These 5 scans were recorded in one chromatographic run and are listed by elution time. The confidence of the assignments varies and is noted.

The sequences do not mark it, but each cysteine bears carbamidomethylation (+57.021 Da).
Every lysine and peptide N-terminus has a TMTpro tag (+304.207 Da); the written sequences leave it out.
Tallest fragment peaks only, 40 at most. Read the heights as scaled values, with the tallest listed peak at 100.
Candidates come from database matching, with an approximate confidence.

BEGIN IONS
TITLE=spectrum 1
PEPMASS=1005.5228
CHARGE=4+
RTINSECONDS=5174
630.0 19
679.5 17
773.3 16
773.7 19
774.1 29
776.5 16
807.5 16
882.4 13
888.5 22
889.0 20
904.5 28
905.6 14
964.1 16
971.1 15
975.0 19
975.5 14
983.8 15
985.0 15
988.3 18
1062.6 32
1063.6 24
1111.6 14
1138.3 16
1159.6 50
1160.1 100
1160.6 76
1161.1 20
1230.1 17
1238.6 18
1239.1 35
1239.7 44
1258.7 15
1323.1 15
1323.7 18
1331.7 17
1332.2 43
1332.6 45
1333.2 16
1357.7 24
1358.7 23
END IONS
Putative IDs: {"EVGWQTGPVVWGTPGTN[Deamidated]GQHAYYQLIHQGTK": 0.40, "EVGWQTGPVVWGTPGTNGQHAYYQLIHQ[Deamidated]GTK": 0.20, "EVGWQTGPVVWGTPGTNGQHAYYQ[Deamidated]LIHQGTK": 0.10, "EVGWQTGPVVWGTPGTNGQ[Deamidated]HAYYQLIHQGTK": 0.10, "something unlisted": 0.20}
Same sequence; the site is what is uncertain.
Annotation (best match):
1160.1	y18²⁺
773.7	y18³⁺
1239.1	y20²⁺
1331.7	y21²⁺
776.5	b4
904.5	b5
1062.6	b7
1258.7	b9
1357.7	b10
905.6	b5 13C
1063.6	b7 13C
1358.7	b10 13C

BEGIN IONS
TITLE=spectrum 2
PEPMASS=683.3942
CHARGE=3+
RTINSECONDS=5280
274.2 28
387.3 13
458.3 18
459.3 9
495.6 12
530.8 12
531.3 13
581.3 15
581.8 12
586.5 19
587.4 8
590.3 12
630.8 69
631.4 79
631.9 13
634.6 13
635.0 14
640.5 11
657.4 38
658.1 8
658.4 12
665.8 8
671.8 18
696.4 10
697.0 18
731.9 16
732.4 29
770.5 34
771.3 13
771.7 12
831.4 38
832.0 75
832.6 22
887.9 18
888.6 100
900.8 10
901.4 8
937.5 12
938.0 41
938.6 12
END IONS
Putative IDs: {"VAGDGTTTATVLAQALVR": 0.90}
Modifications: only the fixed ones
Precursor error: +0.5 ppm
Bond coverage: 8 of 17
Annotation:
274.2	y2
387.3	y3
458.3	y4
586.5	y5
657.4	y6
770.5	y7
590.3	b10²⁺
696.4	b12²⁺
731.9	b13²⁺
831.4	b15²⁺
887.9	b16²⁺
938.0	b17²⁺
530.8	b9-H2O²⁺
581.3	b10-H2O²⁺
630.8	b11-H2O²⁺
587.4	y5 13C
771.3	y7 13C

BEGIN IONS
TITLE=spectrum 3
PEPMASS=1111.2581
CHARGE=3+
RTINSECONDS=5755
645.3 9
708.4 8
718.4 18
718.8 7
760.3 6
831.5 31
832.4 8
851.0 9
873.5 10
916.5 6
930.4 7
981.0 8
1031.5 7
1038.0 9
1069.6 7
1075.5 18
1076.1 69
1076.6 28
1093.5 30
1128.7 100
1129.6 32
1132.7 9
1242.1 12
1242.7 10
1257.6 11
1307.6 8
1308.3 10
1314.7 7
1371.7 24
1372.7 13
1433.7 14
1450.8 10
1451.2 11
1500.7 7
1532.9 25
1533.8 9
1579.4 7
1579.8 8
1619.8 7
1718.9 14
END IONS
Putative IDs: {"AVGIDLGTTN[Deamidated]SVVSVLEGGEPTVITNAEGAR": 0.90}
Modifications: deamidation on N10
Precursor error: +1.4 ppm
Bond coverage: 17 of 30
Annotation:
718.4	y7
831.5	y8
1128.7	y11
1257.6	y12
1314.7	y13
1371.7	y14
1500.7	y15
645.3	b4
760.3	b5
873.5	b6
1132.7	b9
1433.7	b12
1532.9	b13
1619.8	b14
1718.9	b15
916.5	b16²⁺
981.0	b17²⁺
1038.0	b19²⁺
1307.6	b24²⁺
1451.2	b27²⁺
1579.8	b30²⁺
851.0	b15-H2O²⁺
1093.5	b20-H2O²⁺
1242.1	b23-H2O²⁺
832.4	y8 13C
1129.6	y11 13C
1372.7	y14 13C
1533.8	b13 13C

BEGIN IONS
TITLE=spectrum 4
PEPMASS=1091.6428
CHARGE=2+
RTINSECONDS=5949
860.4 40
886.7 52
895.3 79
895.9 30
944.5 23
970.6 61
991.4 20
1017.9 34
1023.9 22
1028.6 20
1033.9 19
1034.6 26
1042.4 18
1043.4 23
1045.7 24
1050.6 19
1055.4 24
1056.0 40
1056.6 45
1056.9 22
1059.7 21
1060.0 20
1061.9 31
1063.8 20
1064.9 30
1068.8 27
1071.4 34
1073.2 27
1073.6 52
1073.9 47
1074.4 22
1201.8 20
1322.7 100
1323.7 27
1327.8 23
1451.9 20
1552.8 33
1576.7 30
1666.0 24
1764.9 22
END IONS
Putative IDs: {"LVLTEPGAELPSALAGLAR": 0.80, "something unlisted": 0.20}
Annotation:
1322.7	y14
1451.9	y15
1552.8	y16
1666.0	y17
1764.9	y18
860.4	b5
1327.8	b10
1323.7	y14 13C

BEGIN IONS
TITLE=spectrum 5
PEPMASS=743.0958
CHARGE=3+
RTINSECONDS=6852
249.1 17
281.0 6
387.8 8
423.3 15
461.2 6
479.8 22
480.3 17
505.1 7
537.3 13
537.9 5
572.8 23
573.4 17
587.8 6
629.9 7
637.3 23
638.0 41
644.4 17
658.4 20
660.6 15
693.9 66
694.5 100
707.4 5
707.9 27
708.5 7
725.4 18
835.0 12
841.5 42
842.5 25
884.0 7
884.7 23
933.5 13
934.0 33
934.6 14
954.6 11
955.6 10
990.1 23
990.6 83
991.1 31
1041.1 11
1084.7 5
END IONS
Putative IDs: {"AAVVEAIDAEIPLAVVITE": 0.60, "something unlisted": 0.40}
Annotation:
249.1	y2
461.2	y4
841.5	y8
954.6	y9
387.8	b5²⁺
423.3	b6²⁺
537.3	b8²⁺
572.8	b9²⁺
637.3	b10²⁺
693.9	b11²⁺
835.0	b14²⁺
884.0	b15²⁺
934.0	b16²⁺
990.6	b17²⁺
842.5	y8 13C

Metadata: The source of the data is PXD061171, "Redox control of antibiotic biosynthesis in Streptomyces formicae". Derived from Streptomyces formicae. Sample conditions: material: whole-cell biomass; medium: SFM agar; time: 5 days growth. Digest: trypsin. MS/MS on Orbitrap Eclipse, fragmentation by CID. Fragments were measured at unit resolution, so match them within 0.5 m/z.